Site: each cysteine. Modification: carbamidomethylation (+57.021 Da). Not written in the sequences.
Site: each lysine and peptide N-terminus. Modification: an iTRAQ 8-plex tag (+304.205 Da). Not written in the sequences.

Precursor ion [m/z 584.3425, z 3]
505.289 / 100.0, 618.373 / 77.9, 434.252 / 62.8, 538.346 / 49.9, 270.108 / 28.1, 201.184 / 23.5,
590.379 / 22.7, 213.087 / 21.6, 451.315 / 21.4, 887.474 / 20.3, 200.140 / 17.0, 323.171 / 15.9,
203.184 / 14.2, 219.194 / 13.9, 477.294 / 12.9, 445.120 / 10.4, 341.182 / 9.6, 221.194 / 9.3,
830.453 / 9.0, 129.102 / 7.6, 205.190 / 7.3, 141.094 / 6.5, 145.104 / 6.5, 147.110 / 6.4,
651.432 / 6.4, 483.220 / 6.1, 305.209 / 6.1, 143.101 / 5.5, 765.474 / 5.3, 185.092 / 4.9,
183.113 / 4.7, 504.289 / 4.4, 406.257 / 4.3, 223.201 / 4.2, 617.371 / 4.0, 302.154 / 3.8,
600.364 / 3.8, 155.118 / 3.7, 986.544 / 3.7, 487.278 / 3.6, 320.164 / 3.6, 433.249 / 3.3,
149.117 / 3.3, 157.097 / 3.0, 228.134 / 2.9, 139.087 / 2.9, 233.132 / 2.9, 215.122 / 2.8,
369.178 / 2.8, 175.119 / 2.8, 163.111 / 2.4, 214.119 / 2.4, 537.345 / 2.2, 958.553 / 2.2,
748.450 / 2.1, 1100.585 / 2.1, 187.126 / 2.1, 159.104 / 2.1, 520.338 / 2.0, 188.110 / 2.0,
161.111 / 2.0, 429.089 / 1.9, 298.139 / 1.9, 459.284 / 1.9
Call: EALPDGVNISK, 99%
Theoretical neutral mass: 1750.0086 Da
Backbone bonds with an ion: 9 of 10
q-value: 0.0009
Residues the ladder does not order: P4-D5
Fragment matches: 129.102 (int(GV-CO)) | 157.097 (int(GV)) | 185.092 (int(PD-CO)) | 200.140 (int(NI-CO)) | 213.087 (int(PD)) | 214.119 (int(VN)) | 228.134 (int(NI)) | 270.108 (int(PDG)) | 305.209 (intact tag) | 369.178 (int(PDGV)) | 406.257 (a1) | 434.252 (b1) | 451.315 (y1) | 477.294 (a2) | 483.220 (int(PDGVN)) | 487.278 (b2-H2O) | 505.289 (b2) | 520.338 (y2-H2O) | 538.346 (y2) | 590.379 (a3) | 600.364 (b3-H2O) | 618.373 (b3) | 651.432 (y3) | 748.450 (y4-NH3) | 765.474 (y4) | 830.453 (b5) | 887.474 (b6) | 958.553 (a7) | 986.544 (b7) | 1100.585 (b8)

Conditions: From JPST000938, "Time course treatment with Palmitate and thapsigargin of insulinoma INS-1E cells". The sample was sourced from Rattus rattus. Sample details: material: INS-1E insulinoma cells; strain: INS-1E. For digestion, trypsin was used. Peptides were fragmented with HCD and the spectra were recorded on LTQ Orbitrap Velos.